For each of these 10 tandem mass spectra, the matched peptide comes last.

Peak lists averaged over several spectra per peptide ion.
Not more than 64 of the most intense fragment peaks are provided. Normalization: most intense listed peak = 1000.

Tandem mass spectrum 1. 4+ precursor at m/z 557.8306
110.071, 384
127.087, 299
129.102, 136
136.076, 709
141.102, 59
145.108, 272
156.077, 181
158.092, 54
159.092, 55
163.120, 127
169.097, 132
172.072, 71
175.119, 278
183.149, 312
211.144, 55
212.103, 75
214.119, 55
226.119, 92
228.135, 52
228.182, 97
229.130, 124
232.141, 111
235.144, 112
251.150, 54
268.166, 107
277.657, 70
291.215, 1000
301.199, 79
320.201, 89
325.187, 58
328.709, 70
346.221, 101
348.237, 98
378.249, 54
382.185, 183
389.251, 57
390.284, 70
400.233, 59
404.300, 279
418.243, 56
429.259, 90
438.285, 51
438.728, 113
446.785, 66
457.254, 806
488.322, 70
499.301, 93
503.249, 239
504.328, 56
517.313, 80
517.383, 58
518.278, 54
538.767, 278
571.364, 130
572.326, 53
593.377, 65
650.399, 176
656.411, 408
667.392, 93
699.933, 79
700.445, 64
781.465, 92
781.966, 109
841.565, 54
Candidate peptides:
  (itraq4)-SPQPIYVNSTRPNIIIK(itraq4), probability 99%
Ion assignments: immonium Y (136.076); whole tag (145.108); b1 (232.141); y1 (291.215); a2 (301.199); internal PNI (325.187); y2 (404.300); a3 (429.259); b3 (457.254); y3 (517.383); y9^2 (593.377); y10^2 (650.399); b5 (667.392); y11^2 (699.933); y11^2+i (700.445); y12^2 (781.465); y12^2+i (781.966); y6 (841.565)

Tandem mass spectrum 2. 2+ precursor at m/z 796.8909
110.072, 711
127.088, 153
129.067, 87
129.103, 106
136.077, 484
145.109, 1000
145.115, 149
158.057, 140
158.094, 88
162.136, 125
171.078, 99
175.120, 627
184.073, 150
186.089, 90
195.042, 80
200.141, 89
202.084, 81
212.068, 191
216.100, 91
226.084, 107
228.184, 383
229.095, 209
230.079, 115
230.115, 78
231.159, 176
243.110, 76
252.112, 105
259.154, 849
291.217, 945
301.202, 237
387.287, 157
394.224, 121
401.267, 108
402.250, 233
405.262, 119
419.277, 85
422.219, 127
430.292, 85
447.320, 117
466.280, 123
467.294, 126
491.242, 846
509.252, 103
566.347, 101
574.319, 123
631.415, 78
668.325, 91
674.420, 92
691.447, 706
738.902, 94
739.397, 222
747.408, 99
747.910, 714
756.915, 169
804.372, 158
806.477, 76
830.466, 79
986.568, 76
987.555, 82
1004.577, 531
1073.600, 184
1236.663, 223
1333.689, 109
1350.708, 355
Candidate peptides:
  (itraq4)-NYS(ph)PTDMIK(itraq4)R, probability 98%
Ion assignments: immonium Y (136.077); whole tag (145.109); y1-17 (158.094); y1 (175.120); a1 (231.159); b1 (259.154); a2 (394.224); b2 (422.219); y2-17 (430.292); y2 (447.320); b3-98 (491.242); y4-17 (674.420); y4 (691.447); p-98^2 (747.910); b6-98 (804.372); y5 (806.477); internal PTDMIK(itraq4) (830.466); y7-18 (986.568); y7-17 (987.555); y7 (1004.577); y8-98 (1073.600); y9-98 (1236.663)

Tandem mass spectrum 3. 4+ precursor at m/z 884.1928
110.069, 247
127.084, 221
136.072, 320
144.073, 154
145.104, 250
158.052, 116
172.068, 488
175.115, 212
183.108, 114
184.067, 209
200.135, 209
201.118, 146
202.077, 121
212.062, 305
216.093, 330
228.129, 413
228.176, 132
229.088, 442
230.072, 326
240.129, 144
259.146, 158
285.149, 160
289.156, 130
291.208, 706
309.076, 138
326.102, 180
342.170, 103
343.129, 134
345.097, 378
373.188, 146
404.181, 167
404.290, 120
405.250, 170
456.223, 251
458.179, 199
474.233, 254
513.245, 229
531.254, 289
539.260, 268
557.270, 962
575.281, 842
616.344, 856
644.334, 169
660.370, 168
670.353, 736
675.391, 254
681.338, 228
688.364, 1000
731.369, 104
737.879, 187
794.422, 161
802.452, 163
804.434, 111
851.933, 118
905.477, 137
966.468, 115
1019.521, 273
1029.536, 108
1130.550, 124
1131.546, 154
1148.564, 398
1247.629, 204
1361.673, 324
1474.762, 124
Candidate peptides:
  (itraq4)-NNTTIINNNMTNLNDDLLNVENTENK(itraq4)NR, probability 99%
Ion assignments: whole tag (145.104); y1 (175.115); internal IN-28 (200.135); internal ND-28 (202.077); internal NT (216.093); internal IN (228.129); internal NN (229.088); internal ND (230.072); b1 (259.146); y2 (289.156); internal INN (342.170); internal NNN (343.129); internal NDD (345.097); b2 (373.188); b3-18 (456.223); internal LNDD (458.179); b3 (474.233); b4-18 (557.270); b4 (575.281); a5 (660.370); b5-18 (670.353); y4 (675.391); y10^2 (681.338); b5 (688.364); y11^2 (737.879); y12^2 (794.422); y5 (804.434); y13^2 (851.933); y6 (905.477); y15^2 (966.468); y7 (1019.521); b8 (1029.536); y18^2 (1130.550); y8-17 (1131.546); y8 (1148.564); y9 (1247.629); y10 (1361.673); y11 (1474.762)

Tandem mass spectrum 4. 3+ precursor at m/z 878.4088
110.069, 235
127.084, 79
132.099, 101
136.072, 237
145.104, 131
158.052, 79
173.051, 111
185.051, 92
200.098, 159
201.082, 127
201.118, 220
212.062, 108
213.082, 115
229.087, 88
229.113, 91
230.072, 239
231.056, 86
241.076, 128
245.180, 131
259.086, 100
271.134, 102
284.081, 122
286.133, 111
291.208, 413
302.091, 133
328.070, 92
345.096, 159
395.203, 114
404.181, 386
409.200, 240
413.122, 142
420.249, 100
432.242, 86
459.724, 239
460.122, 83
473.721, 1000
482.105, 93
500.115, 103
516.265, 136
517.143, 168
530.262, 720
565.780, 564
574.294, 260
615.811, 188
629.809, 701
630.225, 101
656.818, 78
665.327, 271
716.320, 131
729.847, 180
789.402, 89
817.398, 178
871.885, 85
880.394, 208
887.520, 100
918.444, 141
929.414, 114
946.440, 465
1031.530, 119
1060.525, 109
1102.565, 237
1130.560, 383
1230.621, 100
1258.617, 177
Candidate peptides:
  (itraq4)-MRQQEELAQAEEGDLGDDNDLL, probability 99%
Ion assignments: y1 (132.099); whole tag (145.104); internal GD (173.051); internal AQ (200.098); internal AE (201.082); internal DL-28 (201.118); internal DL (229.113); internal DN (230.072); internal DD (231.056); internal EE-18 (241.076); y2 (245.180); internal EE (259.086); internal AQA (271.134); internal EGD-18 (284.081); internal GDL (286.133); internal EGD (302.091); internal DDN (345.096); b5^2 (409.200); b2 (432.242); internal DDND (460.122); b6^2 (473.721); b7^2 (530.262); b8^2 (565.780); b9^2 (629.809); b10-17^2 (656.818); b10^2 (665.327); b11^2 (729.847); a5 (789.402); b5 (817.398); b14-17^2 (871.885); b14^2 (880.394); a6 (918.444); b6-17 (929.414); b6 (946.440); a8 (1102.565); b8 (1130.560); a9 (1230.621); b9 (1258.617)

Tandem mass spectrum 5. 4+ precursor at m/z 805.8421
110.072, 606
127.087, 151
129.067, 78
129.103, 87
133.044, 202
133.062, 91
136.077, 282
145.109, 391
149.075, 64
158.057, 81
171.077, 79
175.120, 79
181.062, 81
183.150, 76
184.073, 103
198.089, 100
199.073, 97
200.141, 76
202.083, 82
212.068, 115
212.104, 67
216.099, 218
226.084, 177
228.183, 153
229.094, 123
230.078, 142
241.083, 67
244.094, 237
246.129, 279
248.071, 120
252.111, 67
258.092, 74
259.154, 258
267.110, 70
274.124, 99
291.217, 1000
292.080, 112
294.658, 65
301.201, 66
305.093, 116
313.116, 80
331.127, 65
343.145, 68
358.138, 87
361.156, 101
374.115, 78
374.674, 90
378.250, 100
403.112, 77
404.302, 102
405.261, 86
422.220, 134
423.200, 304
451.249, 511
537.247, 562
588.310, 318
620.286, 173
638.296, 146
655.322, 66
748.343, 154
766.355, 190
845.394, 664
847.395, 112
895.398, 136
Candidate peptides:
  (itraq4)-NYDTQENTNDQMC(cam)LSC(cam)SGLPC(cam)HC(cam)K(itraq4), probability 90%
Ion assignments: immonium H (110.072); immonium C(cam) (133.044); immonium Y (136.077); whole tag (145.109); internal NT-18 (198.089); internal ND-28 (202.083); internal NT (216.099); internal EN-18 (226.084); internal ND (230.078); internal EN (244.094); internal C(cam)L-28 (246.129); internal SC(cam) (248.071); internal PC(cam) (258.092); b1 (259.154); internal C(cam)L (274.124); y1 (291.217); internal MC(cam) (292.080); y3^2 (294.658); internal C(cam)SG (305.093); internal TND-18 (313.116); internal TND (331.127); internal C(cam)LS-18 (343.145); internal NDQ (358.138); internal C(cam)LS (361.156); y4^2 (374.674); b2 (422.220); y5^2 (423.200); y2 (451.249); b3 (537.247); y3 (588.310); b4-18 (620.286); b4 (638.296); y4 (748.343); b5 (766.355); y5 (845.394); b6 (895.398)

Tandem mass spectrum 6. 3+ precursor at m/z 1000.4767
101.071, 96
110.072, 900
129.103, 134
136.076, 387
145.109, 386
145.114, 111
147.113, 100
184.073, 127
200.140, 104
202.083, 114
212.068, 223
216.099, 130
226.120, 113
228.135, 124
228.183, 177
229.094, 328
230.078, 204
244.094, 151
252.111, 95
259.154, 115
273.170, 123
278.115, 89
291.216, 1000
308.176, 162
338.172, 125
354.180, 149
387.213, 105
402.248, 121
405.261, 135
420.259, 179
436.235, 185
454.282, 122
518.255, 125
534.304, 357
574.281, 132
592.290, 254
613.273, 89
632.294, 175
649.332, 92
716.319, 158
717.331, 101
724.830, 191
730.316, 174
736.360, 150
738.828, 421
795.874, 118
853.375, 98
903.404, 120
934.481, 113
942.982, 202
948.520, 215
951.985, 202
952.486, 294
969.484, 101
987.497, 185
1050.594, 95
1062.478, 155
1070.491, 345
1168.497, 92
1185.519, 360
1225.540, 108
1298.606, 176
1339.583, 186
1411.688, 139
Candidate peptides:
  (itraq4)-QNMNTTNNYNHIILNGNYSDNEK(itraq4), probability 99%
Ion assignments: immonium Q (101.071); immonium H (110.072); immonium Y (136.076); whole tag (145.109); internal LN-28 (200.140); internal DN-28 (202.083); internal NT (216.099); internal LN (228.135); internal NN (229.094); internal DN (230.078); internal NE (244.094); internal NH (252.111); b1 (273.170); internal NY (278.115); y1 (291.216); b2 (387.213); y2-18 (402.248); y2 (420.259); b3 (518.255); y3 (534.304); b4 (632.294); y4 (649.332); b5-17 (716.319); b5-17+i (717.331); b11-17^2 (730.316); y5 (736.360); b11^2 (738.828); y15^2 (969.484); b8 (1062.478); y8 (1070.491); b9 (1225.540); y21-17^2 (1298.606); b10 (1339.583)

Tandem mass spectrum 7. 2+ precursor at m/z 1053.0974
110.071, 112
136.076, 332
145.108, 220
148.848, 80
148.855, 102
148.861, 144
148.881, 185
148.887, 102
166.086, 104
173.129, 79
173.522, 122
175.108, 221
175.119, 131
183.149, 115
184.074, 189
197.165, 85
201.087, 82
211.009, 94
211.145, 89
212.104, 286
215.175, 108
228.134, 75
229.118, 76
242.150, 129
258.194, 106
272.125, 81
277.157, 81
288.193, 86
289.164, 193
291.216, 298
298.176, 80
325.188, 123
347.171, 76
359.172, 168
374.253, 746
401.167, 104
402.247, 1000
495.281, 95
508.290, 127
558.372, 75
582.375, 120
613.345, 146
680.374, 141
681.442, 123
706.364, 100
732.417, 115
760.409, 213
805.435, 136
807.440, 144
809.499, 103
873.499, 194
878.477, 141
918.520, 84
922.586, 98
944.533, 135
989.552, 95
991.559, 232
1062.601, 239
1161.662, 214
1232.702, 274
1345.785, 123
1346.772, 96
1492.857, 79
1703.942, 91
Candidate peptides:
  (itraq4)-SGLPNFLAVALALGELGYR, probability 99%
Ion assignments: immonium Y (136.076); whole tag (145.108); y1 (175.119); internal LP-28 (183.149); internal LP (211.145); internal PN (212.104); internal AVA (242.150); b2 (289.164); internal LPN (325.188); internal PNF (359.172); a3 (374.253); b3 (402.247); y4 (508.290); b5 (613.345); a6 (732.417); b6 (760.409); y7 (807.440); b7 (873.499); y8 (878.477); b8 (944.533); y9 (991.559); y10 (1062.601); y11 (1161.662); y12 (1232.702); y13 (1345.785); y13+i (1346.772); y14 (1492.857); y16 (1703.942)

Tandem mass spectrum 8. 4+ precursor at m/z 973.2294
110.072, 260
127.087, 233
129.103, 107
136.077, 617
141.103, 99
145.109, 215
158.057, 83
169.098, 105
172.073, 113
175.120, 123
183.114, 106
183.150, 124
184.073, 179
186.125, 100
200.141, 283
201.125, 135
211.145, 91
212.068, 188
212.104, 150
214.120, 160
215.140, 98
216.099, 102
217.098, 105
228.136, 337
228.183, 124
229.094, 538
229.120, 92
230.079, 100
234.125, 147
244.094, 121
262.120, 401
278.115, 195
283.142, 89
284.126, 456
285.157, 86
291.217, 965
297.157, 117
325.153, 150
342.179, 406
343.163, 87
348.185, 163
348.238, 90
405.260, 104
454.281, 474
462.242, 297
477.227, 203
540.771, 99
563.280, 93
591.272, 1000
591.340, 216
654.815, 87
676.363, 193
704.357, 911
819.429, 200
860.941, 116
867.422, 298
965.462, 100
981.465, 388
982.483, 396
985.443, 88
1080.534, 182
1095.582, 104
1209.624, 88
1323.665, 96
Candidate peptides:
  (itraq4)-SMNNIYNVNNINNIFNFPADLNNLYNNHYK(itraq4), probability 90%
Ion assignments: immonium H (110.072); immonium Y (136.077); internal PA-28 (141.103); whole tag (145.109); internal PA (169.098); internal NV-28 (186.125); internal NI-28 (200.141); internal DL-28 (201.125); internal NV (214.120); internal NI (228.136); internal NN (229.094); internal DL (229.120); internal FN-28 (234.125); internal FN (262.120); internal YN (278.115); internal PAD (284.126); y1 (291.217); internal NNI (342.179); internal DLN (343.163); y2 (454.281); b3 (477.227); a4 (563.280); b4 (591.272); y3 (591.340); a5 (676.363); b5 (704.357); y5 (819.429); b6 (867.422); y6-17 (965.462); b7 (981.465); b7+i (982.483); b8 (1080.534); y7 (1095.582); y8 (1209.624); y9 (1323.665)

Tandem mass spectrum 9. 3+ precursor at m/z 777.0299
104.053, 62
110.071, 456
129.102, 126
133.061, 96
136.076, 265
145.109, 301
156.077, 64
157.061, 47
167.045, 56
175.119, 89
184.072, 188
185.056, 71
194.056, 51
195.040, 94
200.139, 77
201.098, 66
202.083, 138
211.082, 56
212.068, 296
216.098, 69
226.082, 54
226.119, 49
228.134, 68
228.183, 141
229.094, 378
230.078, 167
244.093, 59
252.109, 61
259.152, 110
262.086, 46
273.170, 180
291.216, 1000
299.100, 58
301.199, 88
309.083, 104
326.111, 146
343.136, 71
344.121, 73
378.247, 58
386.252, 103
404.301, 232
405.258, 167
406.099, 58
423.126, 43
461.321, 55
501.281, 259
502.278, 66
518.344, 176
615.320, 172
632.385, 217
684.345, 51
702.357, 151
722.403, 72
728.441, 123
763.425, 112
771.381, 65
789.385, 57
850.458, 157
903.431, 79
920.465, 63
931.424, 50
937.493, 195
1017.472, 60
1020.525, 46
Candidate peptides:
  (itraq4)-QIDNSSNNNNM(ox)SSMNNIK(itraq4), probability 99%
Ion assignments: immonium M (104.053); whole tag (145.109); internal NS-18 (184.072); internal NI-28 (200.139); internal NN-28 (201.098); internal NS (202.083); internal NI (228.134); internal NN (229.094); internal DN (230.078); internal NM(ox) (262.086); b1 (273.170); y1 (291.216); internal NNN (343.136); b2 (386.252); y2 (404.301); b3 (501.281); b3+i (502.278); y3 (518.344); b4 (615.320); y4 (632.385); b5-18 (684.345); b5 (702.357); y5 (763.425); b6 (789.385); y6 (850.458); b7 (903.431); y7-17 (920.465); y7 (937.493); b8 (1017.472); y8-64 (1020.525)

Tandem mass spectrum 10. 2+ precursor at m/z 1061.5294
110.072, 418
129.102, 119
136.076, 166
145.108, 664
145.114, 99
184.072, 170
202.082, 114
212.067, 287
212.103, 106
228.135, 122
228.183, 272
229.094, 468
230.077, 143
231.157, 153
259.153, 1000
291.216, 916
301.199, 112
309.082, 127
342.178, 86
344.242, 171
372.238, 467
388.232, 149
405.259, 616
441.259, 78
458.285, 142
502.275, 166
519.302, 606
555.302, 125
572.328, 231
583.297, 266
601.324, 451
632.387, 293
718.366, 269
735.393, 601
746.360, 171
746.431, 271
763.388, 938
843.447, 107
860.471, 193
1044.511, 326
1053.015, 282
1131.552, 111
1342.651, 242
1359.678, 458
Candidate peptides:
  (itraq4)-NLNNYPNSSNNNLNNK(itraq4), probability 99%
Ion assignments: immonium Y (136.076); whole tag (145.108); internal NS-18 (184.072); internal NS (202.082); internal PN (212.103); internal LN (228.135); internal NN (229.094); a1 (231.157); b1 (259.153); y1 (291.216); internal LNN (342.178); a2 (344.242); b2 (372.238); y2-17 (388.232); y2 (405.259); a3 (458.285); y3-17 (502.275); y3 (519.302); b4-17 (583.297); y4 (632.387); a5 (735.393); b5-17 (746.360); y5 (746.431); b5 (763.388); y6-17 (843.447); p-17^2 (1053.015); y11-17 (1342.651); y11 (1359.678)

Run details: The sample material stems from Plasmodium falciparum. Acquired with HCD fragmentation.